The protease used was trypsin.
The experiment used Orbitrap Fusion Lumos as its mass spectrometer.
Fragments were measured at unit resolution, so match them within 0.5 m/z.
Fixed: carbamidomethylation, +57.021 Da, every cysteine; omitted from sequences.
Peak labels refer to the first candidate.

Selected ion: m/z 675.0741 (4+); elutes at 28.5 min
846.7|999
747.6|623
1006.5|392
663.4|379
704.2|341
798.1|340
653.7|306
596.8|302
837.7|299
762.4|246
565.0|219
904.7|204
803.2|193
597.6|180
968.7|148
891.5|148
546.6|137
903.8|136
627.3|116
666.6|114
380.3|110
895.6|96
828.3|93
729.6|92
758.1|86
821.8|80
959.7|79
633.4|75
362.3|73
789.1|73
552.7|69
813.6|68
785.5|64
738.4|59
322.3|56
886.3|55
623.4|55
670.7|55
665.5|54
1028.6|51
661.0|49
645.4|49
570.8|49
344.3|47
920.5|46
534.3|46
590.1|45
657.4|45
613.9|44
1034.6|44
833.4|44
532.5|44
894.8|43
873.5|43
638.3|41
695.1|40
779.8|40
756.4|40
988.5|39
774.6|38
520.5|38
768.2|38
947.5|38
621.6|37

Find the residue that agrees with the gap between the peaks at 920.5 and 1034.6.
The interval measures 114.1 and matches asparagine (N), residue mass 114.0.

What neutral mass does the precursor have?
Using (m/z − 1.00728) × 4, the mass is 2696.267 Da.

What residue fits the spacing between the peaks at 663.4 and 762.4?
A gap of 99.0 fits valine (V), residue mass 99.1.

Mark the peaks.
- 623.4: y4
- 920.5: y7
- 1034.6: y8
- 546.6: y9^2
- 596.8: y10^2
- 653.7: y11^2
- 704.2: y12^2
- 747.6: y13^2
- 798.1: y14^2
- 846.7: y15^2
- 565.0: y15^3
- 903.8: y16^2
- 968.7: y17^2
- 380.3: b3
- 534.3: b5
- 663.4: b6
- 762.4: b7
- 891.5: b8
- 1006.5: b9
- 837.7: y15-18^2
- 362.3: b3-18
- 873.5: b8-18
- 988.5: b9-18

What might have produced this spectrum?
HLEPGEVEDPTSTITGNPAEYRER, probability 99%

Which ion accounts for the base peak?
At m/z 846.7 the ion is y15^2, which denotes the last 15 residues (PTSTITGNPAEYRER), charge 2+.

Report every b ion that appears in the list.
b3, b5, b6, b7, b8 and b9.